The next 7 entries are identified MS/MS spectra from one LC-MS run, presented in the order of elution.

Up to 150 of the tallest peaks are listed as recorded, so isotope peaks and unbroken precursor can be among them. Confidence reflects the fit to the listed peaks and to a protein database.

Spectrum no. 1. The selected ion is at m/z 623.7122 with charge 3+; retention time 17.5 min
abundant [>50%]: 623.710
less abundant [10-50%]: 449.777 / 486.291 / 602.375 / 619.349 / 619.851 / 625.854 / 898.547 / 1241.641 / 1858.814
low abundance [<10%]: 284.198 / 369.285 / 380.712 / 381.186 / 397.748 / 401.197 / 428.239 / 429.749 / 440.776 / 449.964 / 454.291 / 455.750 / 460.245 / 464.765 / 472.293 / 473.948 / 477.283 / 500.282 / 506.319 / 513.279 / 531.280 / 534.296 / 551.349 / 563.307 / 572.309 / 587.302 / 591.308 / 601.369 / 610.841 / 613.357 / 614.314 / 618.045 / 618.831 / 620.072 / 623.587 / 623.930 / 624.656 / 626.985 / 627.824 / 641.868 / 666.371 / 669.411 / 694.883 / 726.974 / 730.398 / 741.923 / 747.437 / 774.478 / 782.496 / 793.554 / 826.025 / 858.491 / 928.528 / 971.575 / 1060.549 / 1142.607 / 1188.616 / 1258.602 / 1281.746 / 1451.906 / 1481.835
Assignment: AM[Oxidation]AKIQAKIPGLKRKAE
ID confidence: 0.99
Alternative assignments: none found
PTMs: oxidation on M2; Calculated mass: 1868.1030 Da
Peak identities:
898.547,y8
449.777,y8(2+)
506.319,y9(2+)
1451.906,y13
531.280,b5
730.398,b7
858.491,b8
429.749,b8(2+)
971.575,b9
486.291,b9(2+)
619.851,b12(2+)
826.025,b15(2+)
440.776,y8-H2O(2+)
401.197,b4-NH3
513.279,b5-H2O
477.283,b9-H2O(2+)
602.375,parent-CH4SO(3+)
618.045,parent-NH3(3+)
623.710,parent(3+)

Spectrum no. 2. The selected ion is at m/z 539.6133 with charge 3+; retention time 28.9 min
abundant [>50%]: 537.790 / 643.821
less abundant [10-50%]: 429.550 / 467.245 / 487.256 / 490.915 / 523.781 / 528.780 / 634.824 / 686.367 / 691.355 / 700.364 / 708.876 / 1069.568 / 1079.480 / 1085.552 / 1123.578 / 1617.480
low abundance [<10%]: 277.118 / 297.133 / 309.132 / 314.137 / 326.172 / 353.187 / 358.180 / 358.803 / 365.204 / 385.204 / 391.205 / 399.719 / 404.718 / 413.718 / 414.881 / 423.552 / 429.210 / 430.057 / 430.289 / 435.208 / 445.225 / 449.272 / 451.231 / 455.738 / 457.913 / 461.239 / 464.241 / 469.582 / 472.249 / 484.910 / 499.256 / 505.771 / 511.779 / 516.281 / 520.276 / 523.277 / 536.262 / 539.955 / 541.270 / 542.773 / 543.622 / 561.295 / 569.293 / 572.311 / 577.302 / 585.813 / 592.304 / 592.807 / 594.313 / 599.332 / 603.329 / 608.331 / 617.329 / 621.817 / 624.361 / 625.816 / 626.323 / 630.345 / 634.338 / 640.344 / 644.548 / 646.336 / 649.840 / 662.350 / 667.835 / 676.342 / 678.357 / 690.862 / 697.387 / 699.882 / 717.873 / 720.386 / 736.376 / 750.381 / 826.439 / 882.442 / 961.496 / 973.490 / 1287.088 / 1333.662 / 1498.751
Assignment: ARHFGKEFTPDLQA
ID confidence: 0.99
Alternative assignments: none found
PTMs: none; Calculated mass: 1615.8107 Da
Peak identities:
365.204,b3
569.293,b5
697.387,b6
826.439,b7
413.718,b7(2+)
973.490,b8
487.256,b8(2+)
537.790,b9(2+)
643.821,b11(2+)
700.364,b12(2+)
429.210,y4-NH3
626.323,y6-H2O
404.718,b7-H2O(2+)
528.780,b9-H2O(2+)
577.302,b10-H2O(2+)
634.824,b11-H2O(2+)
691.355,b12-H2O(2+)
314.137,int(TPD)
326.172,int(PDL)

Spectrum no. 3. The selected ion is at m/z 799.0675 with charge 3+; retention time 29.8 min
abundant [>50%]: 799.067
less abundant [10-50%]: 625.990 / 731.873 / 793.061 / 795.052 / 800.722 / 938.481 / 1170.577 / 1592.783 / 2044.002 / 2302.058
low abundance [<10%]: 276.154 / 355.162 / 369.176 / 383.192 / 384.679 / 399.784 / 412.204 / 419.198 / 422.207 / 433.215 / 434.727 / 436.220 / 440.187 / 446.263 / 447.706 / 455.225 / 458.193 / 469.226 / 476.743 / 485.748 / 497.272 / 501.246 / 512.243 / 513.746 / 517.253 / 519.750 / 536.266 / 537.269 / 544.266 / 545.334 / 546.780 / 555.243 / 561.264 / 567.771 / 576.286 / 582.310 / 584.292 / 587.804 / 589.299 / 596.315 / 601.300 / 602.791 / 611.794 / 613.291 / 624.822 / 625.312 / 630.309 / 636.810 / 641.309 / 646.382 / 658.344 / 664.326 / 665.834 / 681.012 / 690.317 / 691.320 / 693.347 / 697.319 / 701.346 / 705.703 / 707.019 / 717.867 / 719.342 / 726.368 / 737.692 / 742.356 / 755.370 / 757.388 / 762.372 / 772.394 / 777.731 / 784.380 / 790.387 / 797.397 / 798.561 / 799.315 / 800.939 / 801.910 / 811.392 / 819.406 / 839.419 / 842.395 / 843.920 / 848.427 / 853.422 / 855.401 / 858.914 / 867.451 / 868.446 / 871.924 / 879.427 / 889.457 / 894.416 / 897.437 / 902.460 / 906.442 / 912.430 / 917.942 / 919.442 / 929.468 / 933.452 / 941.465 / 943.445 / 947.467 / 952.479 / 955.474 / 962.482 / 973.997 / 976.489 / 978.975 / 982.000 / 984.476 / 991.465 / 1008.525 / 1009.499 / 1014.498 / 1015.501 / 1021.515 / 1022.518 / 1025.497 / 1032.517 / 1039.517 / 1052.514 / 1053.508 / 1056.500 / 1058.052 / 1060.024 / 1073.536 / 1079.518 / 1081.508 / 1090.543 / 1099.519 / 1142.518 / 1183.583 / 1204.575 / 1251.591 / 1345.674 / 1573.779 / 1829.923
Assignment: IYSHYKQATVGDVNTERPGM[Oxidation]L
ID confidence: 0.95
Alternative assignments: none found
PTMs: oxidation on M20; Calculated mass: 2394.1638 Da
Peak identities:
433.215,y4
819.406,y7
933.452,y8
1032.517,y9
1204.575,y11
602.791,y11(2+)
1060.024,y19(2+)
707.019,y19(3+)
501.246,b4
546.780,b9(2+)
596.315,b10(2+)
624.822,b11(2+)
731.873,b13(2+)
839.419,b15(2+)
982.000,b17(2+)
1014.498,y9-H2O
902.460,b7-H2O
587.804,b10-NH3(2+)
1345.674,b12-H2O
1021.515,b18-H2O(2+)
777.731,parent-CH4SO(3+)
793.061,parent-H2O(3+)
799.067,parent(3+)
1015.501,y9-H2O M+1

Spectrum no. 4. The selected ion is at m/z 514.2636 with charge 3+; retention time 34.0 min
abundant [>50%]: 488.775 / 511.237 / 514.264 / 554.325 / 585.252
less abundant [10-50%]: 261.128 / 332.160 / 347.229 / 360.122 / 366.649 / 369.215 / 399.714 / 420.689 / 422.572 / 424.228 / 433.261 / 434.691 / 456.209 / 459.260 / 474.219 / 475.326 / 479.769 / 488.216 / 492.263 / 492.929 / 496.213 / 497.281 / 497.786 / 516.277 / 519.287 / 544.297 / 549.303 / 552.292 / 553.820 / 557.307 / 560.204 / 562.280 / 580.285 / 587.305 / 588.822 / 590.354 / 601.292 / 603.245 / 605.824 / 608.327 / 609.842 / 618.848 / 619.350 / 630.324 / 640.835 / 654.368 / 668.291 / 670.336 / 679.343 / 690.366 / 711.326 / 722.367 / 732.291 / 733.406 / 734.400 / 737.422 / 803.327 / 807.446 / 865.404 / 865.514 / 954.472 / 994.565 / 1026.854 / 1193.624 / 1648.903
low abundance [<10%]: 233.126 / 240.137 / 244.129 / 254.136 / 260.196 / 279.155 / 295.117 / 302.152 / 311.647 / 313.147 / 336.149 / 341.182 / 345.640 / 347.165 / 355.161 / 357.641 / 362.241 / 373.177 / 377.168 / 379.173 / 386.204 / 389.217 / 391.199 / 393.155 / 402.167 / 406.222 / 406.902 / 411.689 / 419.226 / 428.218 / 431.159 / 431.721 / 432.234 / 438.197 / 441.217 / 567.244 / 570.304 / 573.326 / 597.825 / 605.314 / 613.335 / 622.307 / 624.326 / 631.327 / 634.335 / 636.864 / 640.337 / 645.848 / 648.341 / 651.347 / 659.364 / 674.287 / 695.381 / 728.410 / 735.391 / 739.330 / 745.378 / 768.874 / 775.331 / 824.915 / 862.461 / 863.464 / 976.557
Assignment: PYATFVKM[Oxidation]LPDKD
ID confidence: 0.90
Alternative assignments: none found
PTMs: oxidation on M8; Calculated mass: 1539.7643 Da
Peak identities:
377.168,y3
474.219,y4
587.305,y5
862.461,y7
431.721,y7(2+)
605.314,y10(2+)
640.835,y11(2+)
722.367,y12(2+)
261.128,b2
332.160,b3
580.285,b5
679.343,b6
807.446,b7
954.472,b8
640.337,b11(2+)
244.129,y2-H2O
456.209,y4-H2O
670.336,y6-CH4SO
690.366,y12-CH4SO(2+)
562.280,b5-H2O
695.381,b12-H2O(2+)
233.126,a2
552.292,a5
651.347,a6
492.929,parent-CH4SO(3+)
514.264,parent(3+)
863.464,y7 M+1

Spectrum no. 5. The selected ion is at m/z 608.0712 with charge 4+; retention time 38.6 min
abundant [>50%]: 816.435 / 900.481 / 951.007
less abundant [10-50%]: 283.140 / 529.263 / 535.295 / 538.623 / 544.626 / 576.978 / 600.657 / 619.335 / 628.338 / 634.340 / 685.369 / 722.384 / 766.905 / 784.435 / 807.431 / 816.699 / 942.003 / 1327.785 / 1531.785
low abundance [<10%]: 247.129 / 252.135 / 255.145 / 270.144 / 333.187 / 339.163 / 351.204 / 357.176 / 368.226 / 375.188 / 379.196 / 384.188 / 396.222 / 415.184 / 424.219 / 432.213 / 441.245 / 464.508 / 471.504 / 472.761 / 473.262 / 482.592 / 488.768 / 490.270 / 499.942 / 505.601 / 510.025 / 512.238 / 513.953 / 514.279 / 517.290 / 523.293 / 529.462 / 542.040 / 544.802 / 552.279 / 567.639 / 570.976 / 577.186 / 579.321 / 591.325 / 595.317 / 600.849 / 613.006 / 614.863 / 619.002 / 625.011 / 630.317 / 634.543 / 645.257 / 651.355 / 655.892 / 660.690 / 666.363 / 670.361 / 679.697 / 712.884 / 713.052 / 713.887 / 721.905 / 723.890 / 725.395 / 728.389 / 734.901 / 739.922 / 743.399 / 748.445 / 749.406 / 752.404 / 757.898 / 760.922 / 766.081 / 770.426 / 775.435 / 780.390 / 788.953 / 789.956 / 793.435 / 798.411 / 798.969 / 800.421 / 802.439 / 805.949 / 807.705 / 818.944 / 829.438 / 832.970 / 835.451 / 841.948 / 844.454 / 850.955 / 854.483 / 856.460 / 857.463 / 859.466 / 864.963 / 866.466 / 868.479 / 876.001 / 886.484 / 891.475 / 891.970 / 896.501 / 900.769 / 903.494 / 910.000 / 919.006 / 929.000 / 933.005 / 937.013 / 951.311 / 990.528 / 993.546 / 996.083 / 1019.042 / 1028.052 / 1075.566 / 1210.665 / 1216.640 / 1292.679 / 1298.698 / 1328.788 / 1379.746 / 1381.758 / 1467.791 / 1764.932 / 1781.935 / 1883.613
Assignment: [Acetyl]-M[Oxidation]DPKDRKKIQFSVPATPGQLD
ID confidence: 0.85
Alternative assignments: none found
PTMs: acetylation on the N-terminus and oxidation on M1; Calculated mass: 2428.2420 Da
Peak identities:
247.129,y2
375.188,y3
432.213,y4
529.263,y5
630.317,y6
798.411,y8
645.257,b5
1298.698,b10
482.592,b11(3+)
766.905,b12(2+)
816.435,b13(2+)
544.626,b13(3+)
864.963,b14(2+)
576.978,b14(3+)
900.481,b15(2+)
600.657,b15(3+)
951.007,b16(2+)
634.340,b16(3+)
1028.052,b18(2+)
728.389,b19(3+)
766.081,b20(3+)
357.176,y3-H2O
415.184,y4-NH3
512.238,y5-NH3
780.390,y8-H2O
805.949,y15-H2O(2+)
993.546,b8-CH4SO
1381.758,b11-CH4SO
757.898,b12-H2O(2+)
807.431,b13-H2O(2+)
856.460,b14-NH3(2+)
1781.935,b15-H2O
891.475,b15-H2O(2+)
891.970,b15-NH3(2+)
942.003,b16-H2O(2+)
990.528,b17-H2O(2+)
1019.042,b18-H2O(2+)
252.135,int(PAT-H2O)
270.144,int(PAT)
283.140,int(PGQ)
384.188,int(TPGQ)
396.222,int(PGQL)
424.219,int(PATPG)
552.279,int(PATPGQ)

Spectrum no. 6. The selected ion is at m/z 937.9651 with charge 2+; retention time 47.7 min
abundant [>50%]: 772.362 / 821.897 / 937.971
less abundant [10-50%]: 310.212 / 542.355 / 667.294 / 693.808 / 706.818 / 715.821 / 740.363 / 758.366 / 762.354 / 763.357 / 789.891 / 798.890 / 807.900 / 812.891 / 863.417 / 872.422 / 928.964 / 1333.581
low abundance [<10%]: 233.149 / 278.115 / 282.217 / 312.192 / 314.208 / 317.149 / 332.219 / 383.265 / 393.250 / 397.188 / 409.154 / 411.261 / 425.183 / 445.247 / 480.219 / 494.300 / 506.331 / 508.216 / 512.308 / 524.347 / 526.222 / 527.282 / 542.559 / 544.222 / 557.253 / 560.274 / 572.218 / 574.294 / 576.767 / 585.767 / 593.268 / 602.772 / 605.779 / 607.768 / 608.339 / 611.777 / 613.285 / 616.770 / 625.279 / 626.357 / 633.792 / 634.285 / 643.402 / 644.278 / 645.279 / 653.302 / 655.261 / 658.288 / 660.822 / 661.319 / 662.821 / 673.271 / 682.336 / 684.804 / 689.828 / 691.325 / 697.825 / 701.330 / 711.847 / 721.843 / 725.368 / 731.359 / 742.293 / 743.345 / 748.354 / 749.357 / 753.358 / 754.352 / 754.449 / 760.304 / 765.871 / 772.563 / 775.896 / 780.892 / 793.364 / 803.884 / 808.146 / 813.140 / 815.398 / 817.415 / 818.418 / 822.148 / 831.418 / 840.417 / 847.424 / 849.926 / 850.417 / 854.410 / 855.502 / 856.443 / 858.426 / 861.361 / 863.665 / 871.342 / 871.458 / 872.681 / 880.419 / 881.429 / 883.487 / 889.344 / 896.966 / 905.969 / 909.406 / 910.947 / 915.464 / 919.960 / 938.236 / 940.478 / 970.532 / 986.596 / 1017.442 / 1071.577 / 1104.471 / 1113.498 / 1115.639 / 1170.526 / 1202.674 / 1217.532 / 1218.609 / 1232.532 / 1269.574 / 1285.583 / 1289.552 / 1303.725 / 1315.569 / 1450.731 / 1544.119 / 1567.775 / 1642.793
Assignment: YGGFM[Oxidation]TSEKSQTPLVTL
ID confidence: 0.99
Alternative assignments: none found
PTMs: oxidation on M5; Calculated mass: 1873.9132 Da
Peak identities:
233.149,y2
332.219,y3
542.355,y5
643.402,y6
986.596,y9
1115.639,y10
1202.674,y11
1303.725,y12
856.443,y16(2+)
278.115,b3
425.183,b4
572.218,b5
673.271,b6
760.304,b7
889.344,b8
1017.442,b9
1104.471,b10
1232.532,b11
616.770,b11(2+)
1333.581,b12
667.294,b12(2+)
715.821,b13(2+)
772.362,b14(2+)
1642.793,b15
821.897,b15(2+)
872.422,b16(2+)
314.208,y3-H2O
524.347,y5-H2O
847.424,y16-H2O(2+)
508.216,b5-CH4SO
655.261,b6-H2O
742.293,b7-H2O
871.342,b8-H2O
544.222,b10-NH3(2+)
607.768,b11-H2O(2+)
1269.574,b12-CH4SO
1315.569,b12-H2O
658.288,b12-H2O(2+)
706.818,b13-H2O(2+)
812.891,b15-H2O(2+)
863.417,b16-H2O(2+)
397.188,a4
645.279,a6
861.361,a8
905.969,parent-CH4SO(2+)
928.964,parent-H2O(2+)
937.971,parent(2+)
310.212,int(PLV)
312.192,int(TPL)
317.149,int(SQT)
409.154,int(GGFM[Oxidation])
411.261,int(TPLV)
445.247,int(KSQT)

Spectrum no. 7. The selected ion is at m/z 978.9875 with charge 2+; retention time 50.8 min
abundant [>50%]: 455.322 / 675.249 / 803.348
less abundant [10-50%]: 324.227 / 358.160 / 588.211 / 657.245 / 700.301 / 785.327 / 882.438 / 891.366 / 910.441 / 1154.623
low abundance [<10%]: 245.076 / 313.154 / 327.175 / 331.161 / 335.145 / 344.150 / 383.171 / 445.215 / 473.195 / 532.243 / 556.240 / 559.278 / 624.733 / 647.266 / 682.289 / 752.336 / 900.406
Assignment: DELDDSKPPPSSSM[Oxidation]PLIL
ID confidence: 0.90
Alternative assignments: none found
PTMs: oxidation on M14; Calculated mass: 1955.9398 Da
Peak identities:
455.322,y4
1154.623,y11
245.076,b2
358.160,b3
473.195,b4
588.211,b5
675.249,b6
803.348,b7
900.406,b8
657.245,b6-H2O
785.327,b7-H2O
313.154,int(DSK-H2O)
324.227,int(PLI)
331.161,int(DSK)
344.150,int(LDD)
445.215,int(SM[Oxidation]PL)

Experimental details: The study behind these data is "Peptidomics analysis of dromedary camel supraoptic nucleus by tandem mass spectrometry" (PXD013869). Organism: Camelus dromedarius. Seasonal peptidomics of the dromedary camel supraoptic nucleus, part of a study linking hypothalamo-neurohypophyseal system adaptation to summer dehydration. Tissue extracts from summer (n=3) and winter (n=4) animals were pooled by season, fractionated by HPLC, and peptide-containing fractions were characterized by LC-MS/MS for qualitative comparison. Sample conditions: run type: fraction series; material: supraoptic nucleus; setting: summer; extract: aqueous 2,5-dihydroxybenzoic acid extract, C18 HPLC fraction. There was no protease digestion in this experiment. Data acquired on impact HD.